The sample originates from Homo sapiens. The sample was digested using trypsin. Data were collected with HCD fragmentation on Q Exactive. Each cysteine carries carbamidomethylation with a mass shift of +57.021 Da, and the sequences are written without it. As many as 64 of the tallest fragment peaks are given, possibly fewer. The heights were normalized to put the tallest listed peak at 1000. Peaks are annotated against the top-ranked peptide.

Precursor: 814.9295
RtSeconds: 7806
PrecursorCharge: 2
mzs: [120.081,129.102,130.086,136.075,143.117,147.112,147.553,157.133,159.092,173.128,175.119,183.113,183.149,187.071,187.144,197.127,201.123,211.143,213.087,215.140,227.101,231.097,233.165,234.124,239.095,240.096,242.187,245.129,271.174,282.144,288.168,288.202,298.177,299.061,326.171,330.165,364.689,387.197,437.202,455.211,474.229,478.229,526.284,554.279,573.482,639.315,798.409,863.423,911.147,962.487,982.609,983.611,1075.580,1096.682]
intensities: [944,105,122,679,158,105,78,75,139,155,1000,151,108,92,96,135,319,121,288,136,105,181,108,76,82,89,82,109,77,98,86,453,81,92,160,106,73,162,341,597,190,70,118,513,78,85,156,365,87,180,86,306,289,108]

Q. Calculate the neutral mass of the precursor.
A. First m/z − 1.00728, then × 2: 1627.844 Da.

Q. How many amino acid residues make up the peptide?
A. The peptide is 14 residues long.

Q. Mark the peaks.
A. 120.08 -> Imm-F | 173.13 -> int LS-CO | 175.12 -> y(1) | 183.11 -> int LS-H2O | 187.14 -> int LT-CO | 197.13 -> a(2) | 201.12 -> int LS | 213.09 -> int PD | 215.14 -> int LT | 231.10 -> int TE | 298.18 -> a(3) | 326.17 -> b(3) | 330.17 -> int TEV | 387.20 -> y(3) | 437.20 -> b(4)-H2O | 455.21 -> b(4) | 474.23 -> y(4) | 526.28 -> a(5) | 554.28 -> b(5) | 863.42 -> y(7) | 962.49 -> y(8) | 1075.58 -> y(9)

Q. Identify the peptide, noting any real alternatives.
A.
1. [Gln->pyro-Glu]-QLTEVLVFELSPDR (prob. 99%)

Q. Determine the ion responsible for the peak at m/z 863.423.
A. m/z 863.423 is labelled y(7), which refers to the last 7 residues (FELSPDR), charge 1+.

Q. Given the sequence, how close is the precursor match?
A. Using the theoretical m/z of 814.9301, one obtains an error of -0.8 ppm.

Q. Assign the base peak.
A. m/z 175.119 = y(1); the last residue (R), charge 1+.

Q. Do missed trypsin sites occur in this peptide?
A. None.